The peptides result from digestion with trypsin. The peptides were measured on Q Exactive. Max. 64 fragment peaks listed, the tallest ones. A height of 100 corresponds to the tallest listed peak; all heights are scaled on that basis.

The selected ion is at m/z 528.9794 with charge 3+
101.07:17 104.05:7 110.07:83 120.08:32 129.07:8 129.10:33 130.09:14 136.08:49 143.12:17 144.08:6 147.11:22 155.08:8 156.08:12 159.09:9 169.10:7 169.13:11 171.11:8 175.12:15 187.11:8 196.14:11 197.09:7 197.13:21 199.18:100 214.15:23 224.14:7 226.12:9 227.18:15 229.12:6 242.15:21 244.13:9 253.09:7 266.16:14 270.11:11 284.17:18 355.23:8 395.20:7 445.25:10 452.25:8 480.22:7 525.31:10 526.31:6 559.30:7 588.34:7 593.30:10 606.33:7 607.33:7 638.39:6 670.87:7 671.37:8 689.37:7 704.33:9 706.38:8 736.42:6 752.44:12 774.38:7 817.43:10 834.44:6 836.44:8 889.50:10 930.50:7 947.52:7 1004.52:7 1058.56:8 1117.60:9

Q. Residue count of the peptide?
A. It contains 13 residues.

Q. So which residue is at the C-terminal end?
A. Lysine, K.

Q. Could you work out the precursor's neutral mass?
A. Neutral mass: 1583.916 Da; formula: (m/z − 1.00728) × 3.

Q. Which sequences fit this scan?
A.
* LIQILDHNLLQHK | 0.99

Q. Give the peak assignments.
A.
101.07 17 Q immonium
104.05 7 ?
110.07 83 H immonium
120.08 32 ?
129.07 8 ?
129.10 33 y1-H2O+
130.09 14 y1-NH3+
136.08 49 ?
143.12 17 ?
144.08 6 ?
147.11 22 y1+
155.08 8 ?
156.08 12 ?
159.09 9 ?
169.10 7 ?
169.13 11 ?
171.11 8 ?
175.12 15 ?
187.11 8 ?
196.14 11 ?
197.09 7 ?
197.13 21 ?
199.18 100 a2+
214.15 23 IQ-CO internal
224.14 7 ?
226.12 9 ?
227.18 15 b2+
229.12 6 LD internal
242.15 21 IQ internal
244.13 9 ?
253.09 7 DH internal
266.16 14 ?
270.11 11 ?
284.17 18 y2+
355.23 8 b3+
395.20 7 y3-NH3+
445.25 10 y7++
452.25 8 ?
480.22 7 LDHN internal
525.31 10 y4+
526.31 6 ?
559.30 7 y9++
588.34 7 ?
593.30 10 ?
606.33 7 ?
607.33 7 y10-NH3++
638.39 6 y5+
670.87 7 y11-H2O++
671.37 8 y11-NH3++
689.37 7 ?
704.33 9 ?
706.38 8 ?
736.42 6 y12++
752.44 12 y6+
774.38 7 ?
817.43 10 ?
834.44 6 ?
836.44 8 ?
889.50 10 y7+
930.50 7 b8-NH3+
947.52 7 b8+
1004.52 7 y8+
1058.56 8 ?
1117.60 9 y9+

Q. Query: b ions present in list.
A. b2, b3 and b8.